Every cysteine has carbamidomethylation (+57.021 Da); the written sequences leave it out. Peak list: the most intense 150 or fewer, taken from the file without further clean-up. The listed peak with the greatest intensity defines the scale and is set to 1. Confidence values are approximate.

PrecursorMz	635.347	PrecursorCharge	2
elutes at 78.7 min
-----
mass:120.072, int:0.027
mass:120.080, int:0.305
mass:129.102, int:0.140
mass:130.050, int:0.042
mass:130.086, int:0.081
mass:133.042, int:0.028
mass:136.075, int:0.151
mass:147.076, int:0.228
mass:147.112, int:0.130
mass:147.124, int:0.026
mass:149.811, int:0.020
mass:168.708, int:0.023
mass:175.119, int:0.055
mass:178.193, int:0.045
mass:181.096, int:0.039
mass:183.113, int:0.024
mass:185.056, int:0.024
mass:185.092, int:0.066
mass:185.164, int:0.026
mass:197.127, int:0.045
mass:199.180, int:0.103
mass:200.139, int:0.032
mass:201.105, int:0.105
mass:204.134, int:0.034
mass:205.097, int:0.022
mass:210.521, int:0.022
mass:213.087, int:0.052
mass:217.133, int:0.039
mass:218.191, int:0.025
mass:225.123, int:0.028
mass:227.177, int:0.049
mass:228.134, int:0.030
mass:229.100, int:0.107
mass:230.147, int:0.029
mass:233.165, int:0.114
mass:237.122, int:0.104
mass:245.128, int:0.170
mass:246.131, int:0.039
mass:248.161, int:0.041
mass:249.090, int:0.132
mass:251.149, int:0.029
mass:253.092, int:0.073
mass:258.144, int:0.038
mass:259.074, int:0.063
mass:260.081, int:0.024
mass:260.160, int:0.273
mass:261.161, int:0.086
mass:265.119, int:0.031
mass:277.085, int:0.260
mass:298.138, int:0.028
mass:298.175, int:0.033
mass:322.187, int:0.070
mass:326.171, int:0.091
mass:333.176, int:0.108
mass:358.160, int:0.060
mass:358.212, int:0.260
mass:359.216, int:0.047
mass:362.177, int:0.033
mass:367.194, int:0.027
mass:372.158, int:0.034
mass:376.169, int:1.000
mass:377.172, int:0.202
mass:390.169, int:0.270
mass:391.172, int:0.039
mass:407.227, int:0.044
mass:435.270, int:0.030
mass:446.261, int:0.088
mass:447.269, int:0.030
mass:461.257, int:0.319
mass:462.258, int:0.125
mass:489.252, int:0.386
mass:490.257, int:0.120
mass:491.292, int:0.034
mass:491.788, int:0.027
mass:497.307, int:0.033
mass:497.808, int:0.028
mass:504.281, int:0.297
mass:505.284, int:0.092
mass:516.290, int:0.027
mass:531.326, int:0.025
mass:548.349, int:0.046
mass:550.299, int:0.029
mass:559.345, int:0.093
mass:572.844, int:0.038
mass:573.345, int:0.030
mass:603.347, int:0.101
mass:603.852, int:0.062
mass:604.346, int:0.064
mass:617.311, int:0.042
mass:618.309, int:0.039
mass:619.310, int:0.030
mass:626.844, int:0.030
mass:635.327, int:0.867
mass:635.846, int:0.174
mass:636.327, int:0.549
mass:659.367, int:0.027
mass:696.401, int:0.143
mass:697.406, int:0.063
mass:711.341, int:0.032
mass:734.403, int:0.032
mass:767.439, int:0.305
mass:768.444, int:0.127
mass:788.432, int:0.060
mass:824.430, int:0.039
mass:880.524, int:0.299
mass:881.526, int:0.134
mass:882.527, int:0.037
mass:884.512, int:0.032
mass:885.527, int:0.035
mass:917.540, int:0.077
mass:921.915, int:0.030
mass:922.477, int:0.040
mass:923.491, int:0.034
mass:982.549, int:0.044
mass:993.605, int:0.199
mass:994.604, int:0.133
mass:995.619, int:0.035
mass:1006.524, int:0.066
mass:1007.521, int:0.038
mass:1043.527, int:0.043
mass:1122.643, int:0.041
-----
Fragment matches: 129.102 -> y1-H2O, 130.086 -> y1-NH3, 147.112 -> y1, 213.087 -> b2-CH4SO, 249.090 -> a2, 258.144 -> y2-H2O, 259.074 -> b2-H2O, 277.085 -> b2, 322.187 -> LAH internal, 326.171 -> b3-CH4SO, 333.176 -> y3, 362.177 -> a3, 372.158 -> b3-H2O, 390.169 -> b3, 391.172 -> b3 iso1, 435.270 -> LLAH internal, 446.261 -> y4, 497.307 -> y9 2+, 497.808 -> y9 2+ iso1, 559.345 -> y5, 603.347 -> parent-CH4SO 2+, 603.852 -> parent-CH4SO 2+ iso1, 696.401 -> y6, 697.406 -> y6 iso1, 711.341 -> b6, 767.439 -> y7, 768.444 -> y7 iso1, 824.430 -> b7, 880.524 -> y8, 881.526 -> y8 iso1, 882.527 -> y8 iso2, 993.605 -> y9, 994.604 -> y9 iso1, 1122.643 -> y10
Candidate: M[Oxidation]ELLAHLLGEK
Match probability: 99%
Next best: -
Modifications: oxidation on M1 | Formula: C56H96N14O17S | Monoisotopic mass: 1268.6799 Da | Bond coverage: 9 of 10 | Protein: Glutathione S-transferase kappa 1 (GSTK1, Q9Y2Q3) | Protein's organism: Homo sapiens

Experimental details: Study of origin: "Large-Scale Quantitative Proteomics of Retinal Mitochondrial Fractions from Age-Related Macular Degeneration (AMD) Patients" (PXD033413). This sample is of Homo sapiens origin. Conditions of this sample: material: retinal pigment epithelium, organelle-enriched fraction; clinical group: no AMD (Minnesota Grading System stage 1). Proteins were subjected to digestion with trypsin. The instrument used was Orbitrap Fusion Lumos.